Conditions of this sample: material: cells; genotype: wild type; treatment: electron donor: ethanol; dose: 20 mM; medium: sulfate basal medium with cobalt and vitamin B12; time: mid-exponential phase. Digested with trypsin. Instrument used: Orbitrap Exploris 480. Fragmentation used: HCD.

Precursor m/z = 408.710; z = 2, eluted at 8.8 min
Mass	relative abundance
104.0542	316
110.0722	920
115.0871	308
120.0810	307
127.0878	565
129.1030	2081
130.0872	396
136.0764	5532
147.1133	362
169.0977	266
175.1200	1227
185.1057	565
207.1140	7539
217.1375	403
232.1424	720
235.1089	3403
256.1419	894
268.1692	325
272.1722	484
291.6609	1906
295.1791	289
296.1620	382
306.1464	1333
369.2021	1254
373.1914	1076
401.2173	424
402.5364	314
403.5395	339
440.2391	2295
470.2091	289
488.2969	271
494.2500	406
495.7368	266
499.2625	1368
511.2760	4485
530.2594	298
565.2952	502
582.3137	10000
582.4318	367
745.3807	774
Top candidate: AYAAAHGR (prob. 0.99)
Modified residues: none
Formula: C35H53N13O10
Backbone bonds with an ion: 7 of 7
From protein: 3-isopropylmalate dehydratase large subunit (leuC, A0A4P6HQ03)
Location: 236-243
Neutral mass: 815.405 Da
Order taken from the database: none
Fragment annotation:
  110.0722 imm H
  136.0764 imm Y
  175.1200 y1
  207.1140 a2
  232.1424 y2
  235.1089 b2
  256.1419 y5 2+
  291.6609 y6 2+
  306.1464 b3
  369.2021 y3
  373.1914 y7 2+
  440.2391 y4
  494.2500 y5-NH3
  511.2760 y5
  582.3137 y6
  745.3807 y7